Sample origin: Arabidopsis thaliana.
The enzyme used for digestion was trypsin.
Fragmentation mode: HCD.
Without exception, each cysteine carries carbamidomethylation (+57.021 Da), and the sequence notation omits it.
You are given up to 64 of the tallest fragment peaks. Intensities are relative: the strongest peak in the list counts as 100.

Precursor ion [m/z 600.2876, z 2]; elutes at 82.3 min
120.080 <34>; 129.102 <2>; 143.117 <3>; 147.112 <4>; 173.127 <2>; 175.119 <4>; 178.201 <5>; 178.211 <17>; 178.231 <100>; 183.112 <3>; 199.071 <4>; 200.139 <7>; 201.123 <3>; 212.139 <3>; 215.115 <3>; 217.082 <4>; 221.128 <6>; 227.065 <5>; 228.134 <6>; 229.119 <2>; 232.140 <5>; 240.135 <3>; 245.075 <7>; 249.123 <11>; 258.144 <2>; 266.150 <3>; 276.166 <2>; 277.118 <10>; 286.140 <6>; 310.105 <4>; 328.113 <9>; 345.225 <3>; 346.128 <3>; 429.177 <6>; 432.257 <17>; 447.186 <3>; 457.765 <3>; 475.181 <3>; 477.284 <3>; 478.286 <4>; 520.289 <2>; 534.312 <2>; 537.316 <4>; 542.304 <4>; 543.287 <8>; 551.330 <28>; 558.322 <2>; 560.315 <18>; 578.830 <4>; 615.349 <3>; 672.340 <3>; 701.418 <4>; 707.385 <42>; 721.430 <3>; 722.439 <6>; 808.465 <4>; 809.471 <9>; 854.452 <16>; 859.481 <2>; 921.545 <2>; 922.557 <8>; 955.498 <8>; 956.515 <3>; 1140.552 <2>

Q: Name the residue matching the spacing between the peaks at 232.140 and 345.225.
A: The difference is 113.085, which corresponds to leucine or isoleucine (L/I), residue mass 113.084.

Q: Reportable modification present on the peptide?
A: No.

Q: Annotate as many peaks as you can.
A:
175.119 y(1) +R
232.140 y(2) +G
345.225 y(3) +L
432.257 y(4) +S
560.315 y(5) +Q
707.385 y(6) +F
854.452 y(7) +F
955.498 y(8) +T
245.075 b(2) +ED
346.128 b(3) +T
215.115 y(2)-NH3
542.304 y(5)-H2O
543.287 y(5)-NH3
227.065 b(2)-H2O
328.113 b(3)-H2O
475.181 b(4)-H2O
217.082 a(2)
240.135 internal SLG-H2O
258.144 internal SLG
120.080 immonium F

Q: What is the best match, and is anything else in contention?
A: {"EDTFFQSLGR": 0.99}

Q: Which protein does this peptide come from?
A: GLABROUS1 enhancer-binding protein-like 3 (GPL3, Q9SJM4), residues 352 to 361 (other genes whose proteins hold it: 1).

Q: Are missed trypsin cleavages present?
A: Missed sites: 0.

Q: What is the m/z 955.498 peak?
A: The peak at m/z 955.498 is y(8): the last 8 residues (TFFQSLGR), charge 1+.

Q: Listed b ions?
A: b2 and b3.